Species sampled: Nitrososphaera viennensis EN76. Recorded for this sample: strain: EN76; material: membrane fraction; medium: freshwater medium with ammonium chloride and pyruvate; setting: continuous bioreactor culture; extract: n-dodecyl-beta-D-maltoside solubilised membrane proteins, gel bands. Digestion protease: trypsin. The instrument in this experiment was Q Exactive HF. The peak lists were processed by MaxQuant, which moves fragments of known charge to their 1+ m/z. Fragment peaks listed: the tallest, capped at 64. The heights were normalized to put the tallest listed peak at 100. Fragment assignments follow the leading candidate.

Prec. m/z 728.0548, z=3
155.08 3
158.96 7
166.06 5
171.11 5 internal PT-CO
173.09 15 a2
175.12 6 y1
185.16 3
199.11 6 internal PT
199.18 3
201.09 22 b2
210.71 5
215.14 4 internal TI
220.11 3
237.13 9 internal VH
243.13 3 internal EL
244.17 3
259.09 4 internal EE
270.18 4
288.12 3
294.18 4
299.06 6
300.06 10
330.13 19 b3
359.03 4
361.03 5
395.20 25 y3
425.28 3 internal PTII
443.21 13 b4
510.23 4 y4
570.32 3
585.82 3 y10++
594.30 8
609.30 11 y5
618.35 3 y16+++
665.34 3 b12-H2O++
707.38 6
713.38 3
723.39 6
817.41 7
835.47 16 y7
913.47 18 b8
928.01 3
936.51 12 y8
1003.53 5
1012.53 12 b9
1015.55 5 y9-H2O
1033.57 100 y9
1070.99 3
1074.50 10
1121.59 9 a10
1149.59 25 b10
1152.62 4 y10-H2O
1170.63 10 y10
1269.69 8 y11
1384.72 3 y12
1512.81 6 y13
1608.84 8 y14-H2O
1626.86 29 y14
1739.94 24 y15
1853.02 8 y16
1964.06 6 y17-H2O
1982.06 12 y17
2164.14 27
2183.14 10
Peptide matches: {"AEELINKDVHPTIIVDGYR": "99%"}
PTMs: none
Formula: C97H156N26O31
Calculated mass: 2181.1430 Da
Protein's organism: Nitrososphaera viennensis